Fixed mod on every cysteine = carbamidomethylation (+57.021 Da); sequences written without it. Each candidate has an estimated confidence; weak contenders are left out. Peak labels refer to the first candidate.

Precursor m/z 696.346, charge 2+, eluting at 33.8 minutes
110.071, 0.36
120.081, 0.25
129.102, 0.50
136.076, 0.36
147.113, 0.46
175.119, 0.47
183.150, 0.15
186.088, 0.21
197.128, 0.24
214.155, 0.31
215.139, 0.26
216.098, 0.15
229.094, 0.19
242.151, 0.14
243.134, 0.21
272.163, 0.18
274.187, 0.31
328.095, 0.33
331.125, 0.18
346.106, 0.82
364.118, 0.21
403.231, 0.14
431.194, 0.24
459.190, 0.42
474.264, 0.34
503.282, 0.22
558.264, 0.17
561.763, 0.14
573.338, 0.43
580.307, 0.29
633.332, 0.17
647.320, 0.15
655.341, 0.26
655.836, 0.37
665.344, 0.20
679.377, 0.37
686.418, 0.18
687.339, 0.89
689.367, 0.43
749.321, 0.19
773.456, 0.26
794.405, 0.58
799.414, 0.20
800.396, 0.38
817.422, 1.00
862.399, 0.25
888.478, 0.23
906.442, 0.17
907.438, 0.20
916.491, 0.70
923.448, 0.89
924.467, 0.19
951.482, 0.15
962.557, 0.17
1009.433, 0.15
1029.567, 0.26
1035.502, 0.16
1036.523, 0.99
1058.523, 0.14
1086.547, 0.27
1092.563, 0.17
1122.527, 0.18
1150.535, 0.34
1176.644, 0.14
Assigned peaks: 175.119 (y_1); 274.187 (y_2); 403.231 (y_3); 474.264 (y_4); 573.338 (y_5); 686.418 (y_6); 773.456 (y_7); 888.478 (y_8); 1035.502 (y_9); 1150.535 (y_10); 242.151 (b_2); 1086.547 (y_10-CH4SO); 214.155 (a_2); 687.339 (parent-H2O++)
Potential peptides: {"QLDM(+15.99)DSIVAEVR": "99%"}
Theoretical neutral mass: 1390.6762 Da
Cleavages seen: 10 of 11
Neutral mass: 1390.677 Da
Residues the ladder does not order: Q1-L2

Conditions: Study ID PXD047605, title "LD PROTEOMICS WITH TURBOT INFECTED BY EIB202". The sample was sourced from Scophthalmus maximus. The sample: material: liver lipid droplets; time: 48 hours post-injection; treatment: PBS injection (control). Digestion enzyme: trypsin. Acquisition details: instrument Q Exactive HF, fragmentation HCD.